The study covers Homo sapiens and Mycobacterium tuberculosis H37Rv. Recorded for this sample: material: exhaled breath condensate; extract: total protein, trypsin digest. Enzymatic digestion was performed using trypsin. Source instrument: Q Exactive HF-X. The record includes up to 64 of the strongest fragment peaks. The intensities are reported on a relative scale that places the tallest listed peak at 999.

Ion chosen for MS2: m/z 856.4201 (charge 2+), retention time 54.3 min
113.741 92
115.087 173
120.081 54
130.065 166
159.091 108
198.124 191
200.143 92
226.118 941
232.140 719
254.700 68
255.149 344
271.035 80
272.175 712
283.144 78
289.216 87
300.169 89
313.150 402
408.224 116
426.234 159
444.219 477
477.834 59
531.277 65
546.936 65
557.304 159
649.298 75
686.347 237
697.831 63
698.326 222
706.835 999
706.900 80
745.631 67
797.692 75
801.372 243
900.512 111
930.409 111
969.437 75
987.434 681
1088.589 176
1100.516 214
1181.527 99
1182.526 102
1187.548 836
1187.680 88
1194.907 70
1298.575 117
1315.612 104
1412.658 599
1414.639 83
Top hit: WLPQSLGEDELPDGR
Reliability: 0.99
Formula: C75H114N20O26
Precursor error: +2.5 ppm
Bond coverage: 11 of 14
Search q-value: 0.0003
From protein: Zinc chaperone Rv0106 (Rv0106, P9WPI5)
Residues: 140-154
Measured neutral mass: 1710.826 Da
Order taken from the database: W1-L2, P12-D13, G14-R15
Matched peaks:
159.091	immonium W
198.124	int PQ-28
226.118	int PQ
232.140	y2
272.175	a2
300.169	b2
313.150	int PQS
426.234	int LPQS
444.219	y4
557.304	y5
649.298	y12-18^2
686.347	y6
697.831	y13-18^2
698.326	y13-17^2
706.835	y13^2
801.372	y7
930.409	y8
969.437	y9-18
987.434	y9
1100.516	y10
1187.548	y11
1298.575	y12-17
1315.612	y12
1412.658	y13